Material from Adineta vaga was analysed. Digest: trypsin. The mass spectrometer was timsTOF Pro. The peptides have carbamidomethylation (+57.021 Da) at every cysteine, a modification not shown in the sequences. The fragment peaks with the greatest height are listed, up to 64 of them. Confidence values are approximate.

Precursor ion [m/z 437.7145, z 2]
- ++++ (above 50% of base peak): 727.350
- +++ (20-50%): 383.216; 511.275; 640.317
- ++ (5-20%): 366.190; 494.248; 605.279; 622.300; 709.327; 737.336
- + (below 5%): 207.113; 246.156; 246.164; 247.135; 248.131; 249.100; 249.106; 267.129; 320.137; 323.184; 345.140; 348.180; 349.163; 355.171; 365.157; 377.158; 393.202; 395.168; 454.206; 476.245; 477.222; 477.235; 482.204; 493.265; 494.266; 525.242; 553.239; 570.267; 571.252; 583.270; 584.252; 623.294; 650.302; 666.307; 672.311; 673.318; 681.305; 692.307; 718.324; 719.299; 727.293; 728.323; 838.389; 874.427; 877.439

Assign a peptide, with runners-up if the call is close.
- FSEQHAR | secure

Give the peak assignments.
207.113 is a2, 246.156 is y2, 345.140 is int SEQ, 355.171 is y6-H2O 2+, 366.190 is y3-NH3, 377.158 is int EQH-H2O, 383.216 is y3, 395.168 is int EQH, 482.204 is int SEQH, 493.265 is y4-H2O, 494.248 is y4-NH3, 511.275 is y4, 623.294 is y5-NH3, 640.317 is y5, 727.350 is y6

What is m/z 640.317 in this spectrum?
Peak m/z 640.317 -> y5: the last 5 residues (EQHAR), charge 1+.

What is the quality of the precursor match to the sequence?
+5.9 ppm, based on a calculated m/z of 437.7119.

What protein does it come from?
cAMP-dependent protein kinase (EDS130_LOCUS5990, A0A813U844, Adineta ricciae), residues 347 to 353 (shared; other genes: 7).